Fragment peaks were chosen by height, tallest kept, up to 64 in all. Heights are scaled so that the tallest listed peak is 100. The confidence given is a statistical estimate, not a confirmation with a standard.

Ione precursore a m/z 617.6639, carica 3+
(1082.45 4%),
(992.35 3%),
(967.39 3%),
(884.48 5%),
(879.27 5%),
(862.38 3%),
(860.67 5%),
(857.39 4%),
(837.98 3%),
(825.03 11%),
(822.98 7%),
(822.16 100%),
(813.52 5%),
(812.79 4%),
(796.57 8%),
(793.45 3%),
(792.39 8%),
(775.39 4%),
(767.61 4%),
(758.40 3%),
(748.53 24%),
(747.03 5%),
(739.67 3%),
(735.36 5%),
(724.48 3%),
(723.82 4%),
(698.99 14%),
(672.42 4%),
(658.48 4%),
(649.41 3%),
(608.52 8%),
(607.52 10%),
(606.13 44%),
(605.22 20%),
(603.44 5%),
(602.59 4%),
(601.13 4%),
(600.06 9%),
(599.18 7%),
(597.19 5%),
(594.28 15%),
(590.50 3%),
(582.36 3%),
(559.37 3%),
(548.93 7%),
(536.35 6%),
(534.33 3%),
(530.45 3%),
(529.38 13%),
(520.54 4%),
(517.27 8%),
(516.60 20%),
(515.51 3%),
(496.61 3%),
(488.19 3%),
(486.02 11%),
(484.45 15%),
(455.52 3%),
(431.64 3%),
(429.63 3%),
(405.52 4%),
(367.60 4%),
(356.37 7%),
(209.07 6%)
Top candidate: AHFVSNIDGTHLAEVLK [confident]
Modified residues: none | Formula: C83H131N23O25 | Theoretical neutral mass: 1849.9686 Da | Cleavages seen: 11 of 16 | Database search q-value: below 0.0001 | Observed mass: 1849.970 Da
Matched peaks:
488.19 → y4
559.37 → y5
672.42 → y6
484.45 → y9^2
1082.45 → y10
698.99 → y13^2
748.53 → y14^2
822.16 → y15^2
594.28 → y16^3
209.07 → b2
884.48 → b8
747.03 → b14^2
796.57 → b15^2

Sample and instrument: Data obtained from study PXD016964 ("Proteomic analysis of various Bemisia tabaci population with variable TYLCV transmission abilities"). The sample was prepared from Bemisia tabaci. Sample details: material: whole adult insects; medium: cotton seedlings. The peptides result from digestion with trypsin. Note that the instrument was LTQ Orbitrap Velos. Fragment m/z values are accurate only to about 0.5.